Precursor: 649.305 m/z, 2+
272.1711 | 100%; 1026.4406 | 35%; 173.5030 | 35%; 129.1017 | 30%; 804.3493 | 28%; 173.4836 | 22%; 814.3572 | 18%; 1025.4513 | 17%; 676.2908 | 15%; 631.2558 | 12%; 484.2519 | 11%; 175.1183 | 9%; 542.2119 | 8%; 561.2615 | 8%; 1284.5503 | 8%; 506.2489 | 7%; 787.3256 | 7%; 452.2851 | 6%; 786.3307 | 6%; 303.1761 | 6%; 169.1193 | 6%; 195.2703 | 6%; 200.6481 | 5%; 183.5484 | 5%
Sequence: SGKPEEADPDPR [90%]
Molecular formula: C53H84N16O22
Calculated mass: 1296.5946 Da
Matched intensity: 48%
From protein: Replication termination factor 2 (Rtf2, Q99K95)
Protein positions: 226-237
Organism: Mus musculus
Observed mass: 1296.595 Da
Residues the ladder does not order: S1-K3, P4-D8, P9-D10
Explained peaks: {"272.17": "y_2", "1026.44": "b_10", "814.36": "b_8", "1025.45": "y_9", "484.25": "y_4", "175.12": "y_1", "542.21": "int PEEAD"}

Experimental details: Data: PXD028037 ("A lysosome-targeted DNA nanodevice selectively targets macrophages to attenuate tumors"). The sample was prepared from Mus musculus. Digestion: trypsin. MS instrument: Orbitrap Fusion Lumos | fragmentation: HCD.